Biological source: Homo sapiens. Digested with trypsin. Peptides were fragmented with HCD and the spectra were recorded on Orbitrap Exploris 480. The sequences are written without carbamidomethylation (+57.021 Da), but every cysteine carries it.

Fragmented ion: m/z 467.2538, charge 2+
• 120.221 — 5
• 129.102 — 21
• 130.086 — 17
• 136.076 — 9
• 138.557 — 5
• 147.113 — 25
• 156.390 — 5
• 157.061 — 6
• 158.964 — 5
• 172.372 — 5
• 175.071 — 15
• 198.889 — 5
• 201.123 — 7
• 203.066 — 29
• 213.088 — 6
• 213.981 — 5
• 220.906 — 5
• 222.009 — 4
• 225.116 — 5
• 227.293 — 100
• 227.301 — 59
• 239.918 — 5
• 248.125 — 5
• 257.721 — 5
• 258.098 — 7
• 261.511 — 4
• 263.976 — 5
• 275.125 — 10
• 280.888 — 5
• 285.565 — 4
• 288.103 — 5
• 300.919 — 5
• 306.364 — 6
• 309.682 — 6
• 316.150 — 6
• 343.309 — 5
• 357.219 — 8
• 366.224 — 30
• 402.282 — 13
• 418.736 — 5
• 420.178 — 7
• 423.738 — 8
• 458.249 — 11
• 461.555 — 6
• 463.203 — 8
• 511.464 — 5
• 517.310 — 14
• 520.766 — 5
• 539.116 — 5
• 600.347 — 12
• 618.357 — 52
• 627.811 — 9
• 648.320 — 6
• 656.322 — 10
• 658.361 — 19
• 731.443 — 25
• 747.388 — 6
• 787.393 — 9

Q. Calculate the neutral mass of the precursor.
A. 932.493 Da, where the mass equals 2 times (m/z − 1.00728).

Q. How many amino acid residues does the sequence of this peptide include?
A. The peptide is 8 residues long.

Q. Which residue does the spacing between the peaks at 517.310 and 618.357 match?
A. The match is threonine (T): gap 101.047, residue mass 101.048.

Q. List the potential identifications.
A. SDLTDRVK (99%)

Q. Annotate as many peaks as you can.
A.
y1: 147.113
y3: 402.282
y4: 517.310
y5: 618.357
y5(2+): 309.682
y6: 731.443
y6(2+): 366.224
y7(2+): 423.738
b2: 203.066
b3: 316.150
b7: 787.393
y1-H2O: 129.102
y1-NH3: 130.086
y5-H2O: 600.347
y6-H2O(2+): 357.219
a2: 175.071
precursor-H2O(2+): 458.249

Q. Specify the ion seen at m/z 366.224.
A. The ion y6(2+) accounts for m/z 366.224: the last 6 residues (LTDRVK), charge 2+.

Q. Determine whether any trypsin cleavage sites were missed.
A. Missed cleavage count: 1; located after R6.

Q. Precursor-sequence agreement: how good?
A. Expected m/z 467.2536; deviation +0.4 ppm.

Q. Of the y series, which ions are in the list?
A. y1, y3, y4, y5, y6 and y7.